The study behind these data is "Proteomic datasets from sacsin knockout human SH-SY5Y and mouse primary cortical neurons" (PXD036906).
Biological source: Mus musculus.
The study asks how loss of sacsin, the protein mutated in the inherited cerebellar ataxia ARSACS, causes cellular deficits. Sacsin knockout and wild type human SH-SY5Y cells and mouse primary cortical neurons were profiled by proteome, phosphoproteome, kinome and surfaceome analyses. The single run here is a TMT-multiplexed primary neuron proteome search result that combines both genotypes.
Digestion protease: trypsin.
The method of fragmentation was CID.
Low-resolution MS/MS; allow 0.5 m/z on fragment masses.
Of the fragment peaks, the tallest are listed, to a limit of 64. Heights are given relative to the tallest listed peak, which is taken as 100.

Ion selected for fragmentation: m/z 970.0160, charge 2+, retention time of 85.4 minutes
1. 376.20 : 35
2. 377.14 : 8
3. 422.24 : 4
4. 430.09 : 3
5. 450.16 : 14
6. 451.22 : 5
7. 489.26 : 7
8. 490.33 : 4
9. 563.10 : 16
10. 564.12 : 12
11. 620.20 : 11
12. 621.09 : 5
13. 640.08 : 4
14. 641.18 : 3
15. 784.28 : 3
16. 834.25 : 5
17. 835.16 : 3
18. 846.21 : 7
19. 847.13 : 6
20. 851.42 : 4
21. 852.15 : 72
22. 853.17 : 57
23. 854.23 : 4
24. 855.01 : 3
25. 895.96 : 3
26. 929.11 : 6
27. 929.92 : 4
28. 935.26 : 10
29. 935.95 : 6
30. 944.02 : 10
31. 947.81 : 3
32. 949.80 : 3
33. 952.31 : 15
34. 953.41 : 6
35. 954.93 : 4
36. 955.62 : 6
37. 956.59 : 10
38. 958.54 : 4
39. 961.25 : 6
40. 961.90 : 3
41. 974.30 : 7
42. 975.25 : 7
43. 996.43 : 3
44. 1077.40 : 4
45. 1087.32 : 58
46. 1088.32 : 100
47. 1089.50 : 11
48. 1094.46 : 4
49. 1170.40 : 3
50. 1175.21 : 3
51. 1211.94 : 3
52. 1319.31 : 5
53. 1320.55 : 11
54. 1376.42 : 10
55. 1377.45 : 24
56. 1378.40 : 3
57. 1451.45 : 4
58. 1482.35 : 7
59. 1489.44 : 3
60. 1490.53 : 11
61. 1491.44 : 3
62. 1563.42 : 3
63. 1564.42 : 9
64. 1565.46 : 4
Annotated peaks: y1 +K[+229.1629] = 376.20; y2 +L = 489.26; y3 +C[+47.9847] = 640.08; y5 +PD = 852.15; y9 = 1319.31; y10 +G = 1376.42; y11 +L = 1489.44; b2 +[+229.1629]-GY = 450.16; b3 +L = 563.10; b4 +G = 620.20; b6 +PE = 846.21; b7 +Q = 974.30; b8 +L = 1087.32; b12 = 1563.42; y5-18 = 834.25; a2 = 422.24; y1 13C = 377.14; b2 13C = 451.22; b4 13C = 621.09
Match: [+229.1629]-GYLGPEQLPDC[+47.9847]LK[+229.1629] (high, 90%)
Modifications: a TMT 6/10/11-plex tag on the N-terminus, trioxidation on C11 and a TMT 6/10/11-plex tag on K13
Chemical formula: C80[13C]8H141N17[15N]2O27S
Precursor error: +0.0 ppm
Share of listed intensity explained: 40%
Cleavages seen: 9 of 12
Source protein: Malate dehydrogenase, mitochondrial (Mdh2, P08249)
Protein positions: 79-91
Taxon: Mus musculus